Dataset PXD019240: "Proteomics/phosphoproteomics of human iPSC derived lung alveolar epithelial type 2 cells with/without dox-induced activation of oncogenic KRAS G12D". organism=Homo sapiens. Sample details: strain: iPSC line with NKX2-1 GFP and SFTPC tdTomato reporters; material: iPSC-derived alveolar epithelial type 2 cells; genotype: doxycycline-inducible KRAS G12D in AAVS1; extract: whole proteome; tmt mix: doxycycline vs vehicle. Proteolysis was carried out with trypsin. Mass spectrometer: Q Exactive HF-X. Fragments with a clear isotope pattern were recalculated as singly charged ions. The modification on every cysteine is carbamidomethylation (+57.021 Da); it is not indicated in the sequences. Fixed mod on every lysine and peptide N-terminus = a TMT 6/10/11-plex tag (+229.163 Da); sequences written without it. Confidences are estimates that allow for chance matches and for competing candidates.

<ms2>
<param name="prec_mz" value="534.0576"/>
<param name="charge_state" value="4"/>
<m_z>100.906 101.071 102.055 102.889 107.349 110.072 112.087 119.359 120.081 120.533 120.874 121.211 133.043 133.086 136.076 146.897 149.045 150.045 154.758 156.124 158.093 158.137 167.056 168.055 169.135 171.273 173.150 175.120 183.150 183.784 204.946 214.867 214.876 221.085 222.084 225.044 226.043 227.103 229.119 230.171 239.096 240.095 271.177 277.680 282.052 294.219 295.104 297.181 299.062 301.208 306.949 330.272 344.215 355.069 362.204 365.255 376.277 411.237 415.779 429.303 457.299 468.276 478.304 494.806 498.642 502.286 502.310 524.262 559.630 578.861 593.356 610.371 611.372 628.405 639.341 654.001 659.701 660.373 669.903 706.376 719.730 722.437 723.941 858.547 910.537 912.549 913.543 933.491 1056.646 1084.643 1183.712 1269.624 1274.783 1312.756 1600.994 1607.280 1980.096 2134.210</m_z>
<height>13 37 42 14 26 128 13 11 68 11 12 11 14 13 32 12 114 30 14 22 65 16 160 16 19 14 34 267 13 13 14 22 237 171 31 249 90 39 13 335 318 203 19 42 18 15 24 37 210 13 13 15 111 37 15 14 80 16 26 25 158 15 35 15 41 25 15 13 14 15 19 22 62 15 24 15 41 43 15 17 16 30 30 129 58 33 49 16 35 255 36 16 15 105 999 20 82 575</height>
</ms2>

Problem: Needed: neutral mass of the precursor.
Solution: The value is 2132.201 Da, the product of (m/z − 1.00728) and 4.

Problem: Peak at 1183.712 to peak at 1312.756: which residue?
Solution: The peaks are 129.044 apart, matching glutamate (E) with residue mass 129.043.

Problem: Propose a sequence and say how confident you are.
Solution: KAAEPEVEVEVYRR
ID confidence: 99%

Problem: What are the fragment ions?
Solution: {"102.06": "imm. E", "112.09": "imm. R-NH3", "136.08": "imm. Y", "158.09": "y1-NH3", "175.12": "y1", "230.17": "tag ion", "294.22": "b1++", "297.18": "y4++", "365.26": "b3++", "411.24": "y6++", "478.30": "b5++", "593.36": "y4", "858.55": "b4", "1056.65": "a6", "1084.64": "b6", "1183.71": "b7", "1312.76": "b8"}